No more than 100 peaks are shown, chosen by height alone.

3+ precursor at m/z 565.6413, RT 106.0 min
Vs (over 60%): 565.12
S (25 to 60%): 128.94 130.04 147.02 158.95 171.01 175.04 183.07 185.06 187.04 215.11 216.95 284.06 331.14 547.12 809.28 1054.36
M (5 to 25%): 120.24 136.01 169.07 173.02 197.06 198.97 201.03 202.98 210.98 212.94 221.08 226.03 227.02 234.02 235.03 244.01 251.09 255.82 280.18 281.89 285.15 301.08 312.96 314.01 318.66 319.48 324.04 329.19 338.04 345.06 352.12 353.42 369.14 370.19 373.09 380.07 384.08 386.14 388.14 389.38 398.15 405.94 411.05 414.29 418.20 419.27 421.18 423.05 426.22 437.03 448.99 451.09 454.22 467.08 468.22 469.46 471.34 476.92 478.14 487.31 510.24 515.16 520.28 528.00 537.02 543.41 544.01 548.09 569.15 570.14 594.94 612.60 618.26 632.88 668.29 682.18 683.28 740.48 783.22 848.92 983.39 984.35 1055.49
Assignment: VDSEPLASLTLHLGSR
Posterior probability: 99%
Mass error: +1.3 ppm; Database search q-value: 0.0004; Protein match: Sialoadhesin (SIGLEC1, Q9BZZ2); Organism: Homo sapiens; Neutral mass: 1693.902 Da; Order not shown by the fragments: V1-D2, S3-E4, P5-L6, H12-S15
Peak annotations: 175.04 y1, 187.04 a2, 197.06 b2-H2O, 215.11 b2, 301.08 y3-H2O, 448.99 y8++, 528.00 y10++ or b5, 569.15 y5, 632.88 y12++, 682.18 y6, 783.22 y7, 983.39 y9, 1054.36 y10, 1055.49 y10 iso1

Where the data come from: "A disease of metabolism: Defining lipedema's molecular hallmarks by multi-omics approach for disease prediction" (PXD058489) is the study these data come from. Sample from Homo sapiens. Sample details: run type: fraction series; material: subcutaneous adipose tissue; fraction: gel slice 1. Proteolysis: trypsin. For these measurements the instrument was Orbitrap Fusion Lumos. Expect fragment mass errors of up to 0.5 m/z.